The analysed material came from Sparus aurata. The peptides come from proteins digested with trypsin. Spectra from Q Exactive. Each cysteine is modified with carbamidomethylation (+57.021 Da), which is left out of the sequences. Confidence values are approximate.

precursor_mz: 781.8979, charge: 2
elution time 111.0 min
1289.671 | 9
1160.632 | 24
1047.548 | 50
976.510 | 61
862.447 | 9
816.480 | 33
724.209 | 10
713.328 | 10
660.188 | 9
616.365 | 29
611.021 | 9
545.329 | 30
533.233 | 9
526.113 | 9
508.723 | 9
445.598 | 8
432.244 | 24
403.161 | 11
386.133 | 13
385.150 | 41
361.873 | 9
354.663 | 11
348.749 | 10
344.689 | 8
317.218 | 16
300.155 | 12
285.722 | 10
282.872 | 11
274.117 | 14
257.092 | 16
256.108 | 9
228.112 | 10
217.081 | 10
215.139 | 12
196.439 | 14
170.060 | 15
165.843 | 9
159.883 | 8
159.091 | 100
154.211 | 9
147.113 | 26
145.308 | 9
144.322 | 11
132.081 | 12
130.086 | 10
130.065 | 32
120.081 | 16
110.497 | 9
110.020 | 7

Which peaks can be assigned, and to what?
ion	m/z
y1-NH3	130.086
y1	147.113
W immonium	159.091
SE internal	217.081
b2-H2O	256.108
b2	274.117
ALD internal	300.155
y3	317.218
b3-H2O	385.150
b3	403.161
y4	432.244
y5	545.329
y6	616.365
y8	816.480
y9	976.510
y10	1047.548
y11	1160.632
y12	1289.671

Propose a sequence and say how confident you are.
1) WSELACSIALDAVK 99%

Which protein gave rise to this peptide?
T-complex protein 1 subunit gamma (CCT3, A0A671URF2), residues 167 to 180.

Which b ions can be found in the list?
b2 and b3.